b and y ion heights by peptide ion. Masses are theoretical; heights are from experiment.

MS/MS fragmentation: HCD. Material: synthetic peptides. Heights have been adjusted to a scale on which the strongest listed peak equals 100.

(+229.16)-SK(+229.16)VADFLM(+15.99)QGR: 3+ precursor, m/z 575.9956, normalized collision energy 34
mass 175.1190; ab 12; id y1,
mass 232.1404; ab 3; id y2,
mass 317.2022; ab 3; id b1,
mass 337.7337; ab 8; id b2^2,
mass 360.1990; ab 5; id y3,
mass 387.2679; ab 14; id b3^2,
mass 422.7865; ab 13; id b4^2,
mass 480.2999; ab 100; id b5^2,
mass 507.2344; ab 1; id y4,
mass 553.8342; ab 30; id b6^2,
mass 610.3762; ab 24; id b7^2,
mass 683.8939; ab 6; id b8^2,
mass 705.3923; ab 3; id y10^2,
mass 747.9232; ab 1; id b9^2,
mass 767.3868; ab 10; id y6,
mass 776.4339; ab 5; id b10^2

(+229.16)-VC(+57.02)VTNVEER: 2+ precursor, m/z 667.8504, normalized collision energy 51
mass 175.1190; ab 100; id y1,
mass 304.1616; ab 50; id y2,
mass 329.2386; ab 58; id b1,
mass 433.2041; ab 5; id y3,
mass 489.2693; ab 89; id b2,
mass 532.2725; ab 5; id y4,
mass 588.3377; ab 26; id b3,
mass 646.3155; ab 3; id y5,
mass 689.3854; ab 19; id b4,
mass 747.3632; ab 3; id y6,
mass 803.4283; ab 18; id b5,
mass 846.4316; ab 2; id y7,
mass 1006.4622; ab 2; id y8

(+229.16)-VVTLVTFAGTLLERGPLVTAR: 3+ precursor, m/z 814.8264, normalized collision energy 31
mass 175.1190; ab 50; id y1,
mass 329.2386; ab 50; id b1,
mass 428.3070; ab 33; id b2,
mass 435.2694; ab 50; id y8^2,
mass 642.4388; ab 17; id b4,
mass 713.4304; ab 33; id y7,
mass 741.5072; ab 17; id b5,
mass 842.5549; ab 17; id b6,
mass 851.4860; ab 17; id y16^2,
mass 865.5244; ab 17; id b14^2,
mass 901.0201; ab 33; id y17^2,
mass 957.5622; ab 17; id y18^2,
mass 1008.0861; ab 67; id y19^2,
mass 1048.6377; ab 17; id b18^2,
mass 1057.6202; ab 100; id y20^2,
mass 1134.6801; ab 33; id b20^2

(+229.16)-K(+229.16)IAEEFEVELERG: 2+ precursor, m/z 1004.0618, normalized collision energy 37
mass 232.1404; ab 34; id y2,
mass 361.1830; ab 9; id y3,
mass 474.2671; ab 44; id y4,
mass 587.4281; ab 72; id b1,
mass 588.8551; ab 25; id b6^2,
mass 603.3097; ab 8; id y5,
mass 653.3764; ab 100; id b7^2,
mass 700.5121; ab 20; id b2,
mass 702.3781; ab 38; id y6,
mass 702.9106; ab 38; id b8^2,
mass 767.4319; ab 51; id b9^2,
mass 771.5493; ab 11; id b3,
mass 823.9739; ab 7; id b10^2,
mass 831.4207; ab 7; id y7,
mass 888.4952; ab 4; id b11^2,
mass 900.5919; ab 15; id b4,
mass 966.5458; ab 5; id b12^2,
mass 978.4891; ab 25; id y8,
mass 1029.6345; ab 18; id b5,
mass 1107.5317; ab 17; id y9,
mass 1176.7029; ab 11; id b6,
mass 1236.5742; ab 8; id y10,
mass 1305.7455; ab 22; id b7,
mass 1307.6113; ab 19; id y11,
mass 1404.8138; ab 6; id b8,
mass 1420.6954; ab 19; id y12,
mass 1533.8564; ab 6; id b9

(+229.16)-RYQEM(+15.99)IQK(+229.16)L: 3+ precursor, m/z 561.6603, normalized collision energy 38
mass 132.1019; ab 7; id y1,
mass 193.6393; ab 15; id b1^2,
mass 275.1710; ab 7; id b2^2,
mass 309.2128; ab 4; id y3^2,
mass 339.2003; ab 14; id b3^2,
mass 365.7549; ab 3; id y4^2,
mass 386.2713; ab 12; id b1,
mass 403.7216; ab 74; id b4^2,
mass 477.2393; ab 33; id b5^2,
mass 489.3598; ab 100; id y2,
mass 533.7812; ab 7; id b6^2,
mass 549.3347; ab 15; id b2,
mass 597.8105; ab 10; id b7^2,
mass 617.4184; ab 89; id y3,
mass 677.3932; ab 6; id b3,
mass 730.5024; ab 33; id y4,
mass 806.4358; ab 11; id b4,
mass 877.5378; ab 2; id y5,
mass 953.4712; ab 3; id b5,
mass 1194.6139; ab 2; id b7

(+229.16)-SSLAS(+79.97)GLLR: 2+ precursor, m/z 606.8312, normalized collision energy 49
mass 175.1190; ab 100; id y1,
mass 288.2030; ab 10; id y2,
mass 317.2022; ab 19; id b1,
mass 401.2871; ab 6; id y3,
mass 404.2343; ab 31; id b2,
mass 458.3085; ab 5; id y4,
mass 517.3184; ab 20; id b3,
mass 588.3555; ab 6; id b4

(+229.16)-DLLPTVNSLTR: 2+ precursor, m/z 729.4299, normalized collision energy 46
mass 175.1190; ab 29; id y1,
mass 276.1666; ab 6; id y2,
mass 345.1971; ab 100; id b1,
mass 389.2507; ab 5; id y3,
mass 458.2812; ab 53; id b2,
mass 476.2827; ab 5; id y4,
mass 571.3653; ab 50; id b3,
mass 590.3256; ab 4; id y5,
mass 668.4180; ab 3; id b4,
mass 689.3940; ab 4; id y6,
mass 769.4657; ab 14; id b5,
mass 790.4418; ab 3; id y7,
mass 868.5341; ab 3; id b6,
mass 887.4945; ab 17; id y8,
mass 982.5771; ab 2; id b7,
mass 1000.5786; ab 4; id y9,
mass 1113.6626; ab 9; id y10

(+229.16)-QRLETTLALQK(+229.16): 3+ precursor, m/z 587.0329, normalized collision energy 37
mass 252.6708; ab 6; id y2^2,
mass 257.6686; ab 9; id b2^2,
mass 309.2128; ab 3; id y3^2,
mass 358.2288; ab 3; id b1,
mass 376.2757; ab 74; id y1,
mass 378.7319; ab 17; id b4^2,
mass 429.2558; ab 9; id b5^2,
mass 479.7796; ab 34; id b6^2,
mass 504.3343; ab 100; id y2,
mass 536.3217; ab 66; id b7^2,
mass 571.8402; ab 91; id b8^2,
mass 617.4184; ab 63; id y3,
mass 628.3822; ab 20; id b9^2,
mass 688.4555; ab 54; id y4,
mass 692.4115; ab 17; id b10^2,
mass 756.4565; ab 6; id b4,
mass 857.5042; ab 3; id b5,
mass 902.5872; ab 6; id y6,
mass 958.5519; ab 17; id b6,
mass 1003.6349; ab 9; id y7,
mass 1071.6360; ab 14; id b7,
mass 1142.6731; ab 29; id b8,
mass 1255.7572; ab 9; id b9,
mass 1401.8627; ab 3; id y10

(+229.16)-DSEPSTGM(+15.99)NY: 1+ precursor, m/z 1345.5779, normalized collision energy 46
mass 296.1241; ab 3; id y2,
mass 345.1971; ab 100; id b1,
mass 432.2292; ab 60; id b2,
mass 561.2718; ab 47; id b3,
mass 658.3245; ab 13; id b4,
mass 745.3566; ab 6; id b5,
mass 903.4257; ab 3; id b7

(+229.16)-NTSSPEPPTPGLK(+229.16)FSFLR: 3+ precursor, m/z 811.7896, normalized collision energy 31
mass 175.1190; ab 17; id y1,
mass 288.2030; ab 2; id y2,
mass 344.2131; ab 11; id b1,
mass 435.2714; ab 1; id y3,
mass 445.2608; ab 9; id b2,
mass 522.3035; ab 2; id y4,
mass 532.2928; ab 10; id b3,
mass 619.3249; ab 30; id b4,
mass 647.3976; ab 21; id y9^2,
mass 669.3719; ab 3; id y5,
mass 697.9215; ab 1; id y10^2,
mass 746.4479; ab 4; id y11^2,
mass 794.9742; ab 69; id y12^2,
mass 845.4202; ab 100; id b6,
mass 882.9985; ab 1; id b13^2,
mass 908.0220; ab 4; id y14^2,
mass 942.4730; ab 1; id b7,
mass 995.0540; ab 1; id y16^2,
mass 1045.5778; ab 1; id y17^2,
mass 1196.7354; ab 1; id y8,
mass 1293.7881; ab 13; id y9,
mass 1394.8357; ab 2; id y10,
mass 1491.8885; ab 4; id y11,
mass 1588.9413; ab 2; id y12

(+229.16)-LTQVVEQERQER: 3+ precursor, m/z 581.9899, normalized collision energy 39
mass 175.1190; ab 74; id y1,
mass 294.6642; ab 26; id y4^2,
mass 304.1616; ab 9; id y2,
mass 343.2543; ab 26; id b1,
mass 359.1855; ab 4; id y5^2,
mass 423.2148; ab 32; id y6^2,
mass 432.2201; ab 17; id y3,
mass 444.3019; ab 26; id b2,
mass 487.7361; ab 4; id y7^2,
mass 537.2703; ab 5; id y8^2,
mass 572.3605; ab 100; id b3,
mass 586.8046; ab 7; id y9^2,
mass 588.3212; ab 7; id y4,
mass 650.8339; ab 6; id y10^2,
mass 656.8748; ab 8; id b9^2,
mass 671.4290; ab 66; id b4,
mass 701.3577; ab 40; id y11^2,
mass 720.9041; ab 5; id b10^2,
mass 770.4974; ab 17; id b5,
mass 785.4254; ab 31; id b11^2,
mass 845.4224; ab 2; id y6,
mass 899.5400; ab 11; id b6,
mass 974.4650; ab 3; id y7,
mass 1073.5334; ab 2; id y8